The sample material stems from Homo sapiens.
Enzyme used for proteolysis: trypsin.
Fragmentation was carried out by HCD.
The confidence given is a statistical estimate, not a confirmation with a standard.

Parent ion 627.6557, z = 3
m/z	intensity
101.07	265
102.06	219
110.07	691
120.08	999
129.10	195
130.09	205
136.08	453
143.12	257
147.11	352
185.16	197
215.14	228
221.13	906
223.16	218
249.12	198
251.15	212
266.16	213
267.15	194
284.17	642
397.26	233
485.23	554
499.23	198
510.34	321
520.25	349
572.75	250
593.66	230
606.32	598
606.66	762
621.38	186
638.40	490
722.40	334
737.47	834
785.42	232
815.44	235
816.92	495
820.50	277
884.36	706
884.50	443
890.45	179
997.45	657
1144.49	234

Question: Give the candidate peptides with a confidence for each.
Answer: TFDRFC(+57.02)GLM(+15.99)VQLLHK - 99%

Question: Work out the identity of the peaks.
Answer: 147.11 = y1; 284.17 = y2; 397.26 = y3; 510.34 = y4; 638.40 = y5; 737.47 = y6; 884.50 = y7; 816.92 = y13++; 890.45 = y14++; 249.12 = b2; 520.25 = b4; 997.45 = b8; 499.23 = b8++; 1144.49 = b9; 572.75 = b9++; 129.10 = y1-H2O; 130.09 = y1-NH3; 266.16 = y2-H2O; 267.15 = y2-NH3; 621.38 = y5-NH3; 820.50 = y7-CH4SO; 221.13 = a2; 606.32 = precursor-CH4SO+++; 223.16 = internal-LH-CO; 251.15 = internal-LH; 101.07 = Q immonium; 110.07 = H immonium; 120.08 = F immonium; 606.66 = precursor-CH4SO+++ 13C

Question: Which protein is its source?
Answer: Ribosomal RNA small subunit methyltransferase NEP1 (EMG1, Q92979), residues 129 to 143.